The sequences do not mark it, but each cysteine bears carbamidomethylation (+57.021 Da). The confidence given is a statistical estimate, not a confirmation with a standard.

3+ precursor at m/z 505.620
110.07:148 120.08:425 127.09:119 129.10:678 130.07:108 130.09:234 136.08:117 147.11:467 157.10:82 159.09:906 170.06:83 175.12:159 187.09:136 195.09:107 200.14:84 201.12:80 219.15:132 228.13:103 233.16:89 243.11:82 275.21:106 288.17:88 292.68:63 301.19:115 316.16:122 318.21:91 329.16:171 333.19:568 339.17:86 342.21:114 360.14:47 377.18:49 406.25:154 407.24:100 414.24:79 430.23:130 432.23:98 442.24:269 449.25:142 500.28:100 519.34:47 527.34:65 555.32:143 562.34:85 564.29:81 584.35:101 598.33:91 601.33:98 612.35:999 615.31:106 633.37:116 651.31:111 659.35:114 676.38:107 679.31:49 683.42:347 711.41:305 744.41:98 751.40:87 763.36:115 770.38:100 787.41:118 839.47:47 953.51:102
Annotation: y1-H2O+ at 129.10; y1-NH3+ at 130.09; y1+ at 147.11; y2-NH3+ at 301.19; y2+ at 318.21; b3+ at 329.16; a4+ at 414.24; y3-NH3+ at 432.23; b4+ at 442.24; y3+ at 449.25; b5+ at 555.32; y4+ at 562.34; a6+ at 584.35; b6+ at 612.35; y5-NH3+ at 659.35; y5+ at 676.38; a7+ at 683.42; b7+ at 711.41; y6-NH3+ at 787.41; b8+ at 839.47; b9+ at 953.51
Candidate peptides:
1) GRDLIGVQNLMK[+43.0058]K [90%]
Chemical formula: C64H115N21O19S
Theoretical neutral mass: 1513.8399 Da
Explained intensity: 45%
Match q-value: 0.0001
Residues the ladder does not order: G1-D3

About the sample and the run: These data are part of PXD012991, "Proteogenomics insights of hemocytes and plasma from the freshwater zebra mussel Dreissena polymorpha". Origin (species): Dreissena polymorpha. Proteins were cut into peptides with trypsin. The instrument used was Q Exactive.